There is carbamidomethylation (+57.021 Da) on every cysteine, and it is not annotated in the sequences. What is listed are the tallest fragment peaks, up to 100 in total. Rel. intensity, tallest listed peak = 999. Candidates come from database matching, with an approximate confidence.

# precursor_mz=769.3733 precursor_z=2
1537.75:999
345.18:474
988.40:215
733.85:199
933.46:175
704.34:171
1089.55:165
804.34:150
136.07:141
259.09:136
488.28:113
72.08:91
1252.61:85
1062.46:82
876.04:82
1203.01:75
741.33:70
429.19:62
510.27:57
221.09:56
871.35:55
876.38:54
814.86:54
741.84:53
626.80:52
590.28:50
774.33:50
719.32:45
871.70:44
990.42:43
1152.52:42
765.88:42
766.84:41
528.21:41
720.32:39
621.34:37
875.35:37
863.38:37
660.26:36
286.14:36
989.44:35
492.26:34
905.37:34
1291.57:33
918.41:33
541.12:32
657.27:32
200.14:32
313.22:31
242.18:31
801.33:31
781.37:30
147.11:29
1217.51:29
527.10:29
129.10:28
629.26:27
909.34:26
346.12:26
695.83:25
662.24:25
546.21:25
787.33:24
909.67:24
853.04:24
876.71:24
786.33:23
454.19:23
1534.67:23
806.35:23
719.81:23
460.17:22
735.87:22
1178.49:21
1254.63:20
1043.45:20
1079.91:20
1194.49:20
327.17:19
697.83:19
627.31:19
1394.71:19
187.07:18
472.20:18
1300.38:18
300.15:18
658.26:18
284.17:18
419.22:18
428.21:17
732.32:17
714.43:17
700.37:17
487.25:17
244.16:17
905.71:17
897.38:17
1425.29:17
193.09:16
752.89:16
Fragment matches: y1 147.11, b2 187.07, b3 286.14, y5 590.28, y11++ 626.80, y6 719.32, y8 933.46, y10 1089.55, y11 1252.61, p 1537.75
Leading candidate: GEVYGVTLEGQEEK (0.90)
Modified residues: none
Formula: C66H104N16O26
Calculated mass: 1536.7308 Da
Share of listed intensity explained: 28%
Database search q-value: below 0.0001

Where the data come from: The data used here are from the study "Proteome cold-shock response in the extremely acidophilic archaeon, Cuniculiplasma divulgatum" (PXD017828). Source organism: Cuniculiplasma divulgatum. Experimental condition: strain: S5 (JCM 30642T); material: cells; medium: modified DSMZ medium 88. Proteins were digested with trypsin.